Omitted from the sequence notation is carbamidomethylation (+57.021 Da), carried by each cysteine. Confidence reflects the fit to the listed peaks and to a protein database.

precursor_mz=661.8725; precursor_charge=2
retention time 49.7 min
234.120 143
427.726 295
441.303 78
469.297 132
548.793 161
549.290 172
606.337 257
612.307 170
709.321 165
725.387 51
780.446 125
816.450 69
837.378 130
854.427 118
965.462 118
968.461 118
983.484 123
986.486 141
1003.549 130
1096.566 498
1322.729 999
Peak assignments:
854.427  y_7
427.726  y_7++
983.484  y_8 +E
1096.566  y_9 +I
548.793  y_9++
469.297  b_4
709.321  y_6-NH3
965.462  y_8-H2O
1322.729  parent
549.290  y_9++ isotope
Candidate sequences:
1) IIIEKPFGYDK	good, 90%
PTMs: none
Error: +1.7 ppm
Matched intensity: 66%
Cleavages seen: 3 of 10
Source protein: Glucose-6-phosphate 1-dehydrogenase (zwf, A0A1J7C3Z2)
Neutral mass: 1321.730 Da

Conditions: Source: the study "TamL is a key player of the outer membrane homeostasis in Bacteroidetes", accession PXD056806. Taxon: Flavobacterium johnsoniae. Sample details: medium: CYE medium. Proteins were digested with trypsin. Instrument used: timsTOF Pro.